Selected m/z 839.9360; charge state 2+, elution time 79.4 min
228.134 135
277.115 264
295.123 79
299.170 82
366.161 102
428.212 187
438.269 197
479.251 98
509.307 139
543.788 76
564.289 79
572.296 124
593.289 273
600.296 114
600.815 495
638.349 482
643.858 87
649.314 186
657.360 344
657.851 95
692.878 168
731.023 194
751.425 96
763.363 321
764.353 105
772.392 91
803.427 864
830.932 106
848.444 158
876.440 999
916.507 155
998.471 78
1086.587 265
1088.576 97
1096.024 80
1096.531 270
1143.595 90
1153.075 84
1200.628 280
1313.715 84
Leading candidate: NLDKEYLPIGGLAEF - confident
Mods: none | Theoretical neutral mass: 1677.8614 Da | Precursor error: -2.3 ppm | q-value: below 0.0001 | Protein match: Aspartate aminotransferase, mitochondrial (GOT2, P00505) | Position in protein: 91-105 | Observed mass: 1677.857 Da | Termini: one end was not made by the enzyme
Labelled peaks: 228.134 b_2, 277.115 y_2-H2O, 295.123 y_2, 299.170 int GGLA, 366.161 y_3, 438.269 int PIGGL, 479.251 y_4, 509.307 int PIGGLA, 543.788 b_9++, 572.296 b_10++, 593.289 y_6, 600.296 b_5, 600.815 b_11++, 657.360 b_12++, 692.878 b_13++, 763.363 b_6, 803.427 y_8, 830.932 parent-H2O++, 848.444 a_7, 876.440 b_7, 916.507 y_9, 1086.587 b_9, 1143.595 b_10, 1200.628 b_11, 1313.715 b_12

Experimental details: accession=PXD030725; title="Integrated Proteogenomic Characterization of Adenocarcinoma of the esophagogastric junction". Organism(s): Homo sapiens. Proteomic and phosphoproteomic profiling of esophagogastric junction adenocarcinoma tumors and paired normal adjacent tissues from patients. The design supports tumor versus normal adjacent tissue comparisons and comparison of proteomic subtypes among tumors. The sample: material: esophagogastric junction tissue. The peptides result from digestion with trypsin. Instrument: autoflex.